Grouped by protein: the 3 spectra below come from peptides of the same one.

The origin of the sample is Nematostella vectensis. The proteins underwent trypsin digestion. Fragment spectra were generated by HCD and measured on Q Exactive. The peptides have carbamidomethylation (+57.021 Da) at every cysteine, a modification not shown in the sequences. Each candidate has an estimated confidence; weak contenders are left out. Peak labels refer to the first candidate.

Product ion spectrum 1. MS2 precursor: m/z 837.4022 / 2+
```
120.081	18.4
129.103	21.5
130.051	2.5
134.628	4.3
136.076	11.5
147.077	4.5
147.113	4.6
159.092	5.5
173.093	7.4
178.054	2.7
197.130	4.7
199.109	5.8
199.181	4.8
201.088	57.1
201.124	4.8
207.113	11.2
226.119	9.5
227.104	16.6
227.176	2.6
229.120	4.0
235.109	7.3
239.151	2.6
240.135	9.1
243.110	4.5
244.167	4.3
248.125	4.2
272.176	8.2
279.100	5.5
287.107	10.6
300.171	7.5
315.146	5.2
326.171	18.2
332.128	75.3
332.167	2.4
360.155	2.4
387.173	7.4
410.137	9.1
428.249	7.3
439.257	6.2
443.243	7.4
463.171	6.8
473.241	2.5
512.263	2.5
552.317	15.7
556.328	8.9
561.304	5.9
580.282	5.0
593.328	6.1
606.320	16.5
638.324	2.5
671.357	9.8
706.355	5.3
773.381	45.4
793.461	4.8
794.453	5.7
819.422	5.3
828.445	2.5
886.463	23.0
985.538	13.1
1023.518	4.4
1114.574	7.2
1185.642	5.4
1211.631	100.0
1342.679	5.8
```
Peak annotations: y5 = 561.304; y7 +PD = 773.381; y8 +L = 886.463; y9 +V = 985.538; y10 +E = 1114.574; y11 +P = 1211.631; y11 2+ = 606.320; y12 +M = 1342.679; b2 +AE = 201.088; b3 +M = 332.128; b4 +M = 463.171; a2 = 173.093; internal PE-CO = 199.109; internal EV-CO = 201.124; internal PE = 227.104; internal EV = 229.120; internal PEV = 326.171; internal PEVL = 439.257
Peptide matches:
1. AEMMPEVLPDRSEVA, 99%

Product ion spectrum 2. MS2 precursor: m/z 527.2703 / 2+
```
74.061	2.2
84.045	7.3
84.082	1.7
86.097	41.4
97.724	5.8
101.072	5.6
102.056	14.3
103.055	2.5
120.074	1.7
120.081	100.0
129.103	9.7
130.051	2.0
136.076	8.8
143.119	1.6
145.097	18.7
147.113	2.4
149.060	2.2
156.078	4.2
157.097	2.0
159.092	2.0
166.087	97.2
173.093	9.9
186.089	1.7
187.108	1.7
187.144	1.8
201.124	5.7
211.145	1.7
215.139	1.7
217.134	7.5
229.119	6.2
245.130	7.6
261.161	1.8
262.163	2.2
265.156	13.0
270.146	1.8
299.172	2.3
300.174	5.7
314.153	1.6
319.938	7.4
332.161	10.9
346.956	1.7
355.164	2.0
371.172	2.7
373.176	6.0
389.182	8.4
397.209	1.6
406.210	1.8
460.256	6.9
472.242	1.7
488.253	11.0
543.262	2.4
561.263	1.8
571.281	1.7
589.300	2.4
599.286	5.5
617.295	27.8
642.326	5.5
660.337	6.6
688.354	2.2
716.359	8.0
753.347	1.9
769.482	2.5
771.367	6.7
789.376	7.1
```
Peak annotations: y1 +F = 166.087; y2 +V = 265.156; b2 +TA = 173.093; b3 +P = 270.146; b6 +FSG = 561.263; b7 +V = 660.337; b8 +E = 789.376; b6-H2O = 543.262; b7-H2O = 642.326; b8-H2O = 771.367; a1 = 74.061; a2 = 145.097; internal GV-CO = 129.103; internal GV = 157.097; internal VE-CO = 201.124; internal PF-CO = 217.134; internal VE = 229.119; internal PF = 245.130; internal PFS-H2O = 314.153; internal PFS = 332.161; internal SGVE = 373.176; internal PFSG = 389.182; internal PFSGV = 488.253; internal PFSGVE = 617.295; immonium E-H2O = 84.045; immonium E = 102.056; immonium F = 120.081
Peptide matches:
1. TAPFSGVEVF, 99%

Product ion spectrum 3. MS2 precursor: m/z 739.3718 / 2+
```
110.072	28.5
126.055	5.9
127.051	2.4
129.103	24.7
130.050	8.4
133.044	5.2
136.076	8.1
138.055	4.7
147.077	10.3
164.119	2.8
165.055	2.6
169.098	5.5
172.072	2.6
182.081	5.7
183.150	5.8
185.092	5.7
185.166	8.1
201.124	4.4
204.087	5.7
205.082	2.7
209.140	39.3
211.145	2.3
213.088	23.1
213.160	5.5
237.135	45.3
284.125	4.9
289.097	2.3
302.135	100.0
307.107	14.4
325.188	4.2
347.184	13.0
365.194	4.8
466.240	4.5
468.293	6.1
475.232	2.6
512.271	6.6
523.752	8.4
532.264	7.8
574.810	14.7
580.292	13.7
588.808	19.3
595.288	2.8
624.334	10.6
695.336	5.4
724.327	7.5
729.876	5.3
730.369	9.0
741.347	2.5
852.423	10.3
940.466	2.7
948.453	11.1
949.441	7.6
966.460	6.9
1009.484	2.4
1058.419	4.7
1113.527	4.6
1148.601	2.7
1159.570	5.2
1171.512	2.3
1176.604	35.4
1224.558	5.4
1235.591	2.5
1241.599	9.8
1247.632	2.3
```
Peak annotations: y2 +DA = 205.082; y3 +P = 302.135; y5 +PL = 512.271; y11 = 1241.599; b2 +HV = 237.135; b3 +Q = 365.194; b4 +T = 466.240; b5 +E = 595.288; b6 +E = 724.327; b7 +K = 852.423; b8 +N = 966.460; b9 2+ +P = 532.264; b10 +L = 1176.604; b10 2+ = 588.808; y3-H2O = 284.125; b3-H2O = 347.184; b8-H2O = 948.453; b8-NH3 = 949.441; b9-NH3 2+ = 523.752; b10-NH3 = 1159.570; b10-NH3 2+ = 580.292; a2 = 209.140; a10 = 1148.601; parent-H2O 2+ = 730.369; internal PL-CO = 183.150; internal PD-CO = 185.092; internal PL = 211.145; internal PD = 213.088; internal NPL = 325.188; immonium H = 110.072
Peptide matches:
1. HVQTEEKNPLPDA, 99%

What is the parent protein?
Thypedin (NEMVEDRAFT_v1g238389, A7RHW3).

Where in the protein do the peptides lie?
TAPFSGVEVF (83-92), AEMMPEVLPDRSEVA (116-130), HVQTEEKNPLPDA (327-339).

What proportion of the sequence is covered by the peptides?
Sequence coverage: 38/348 residues, 11%.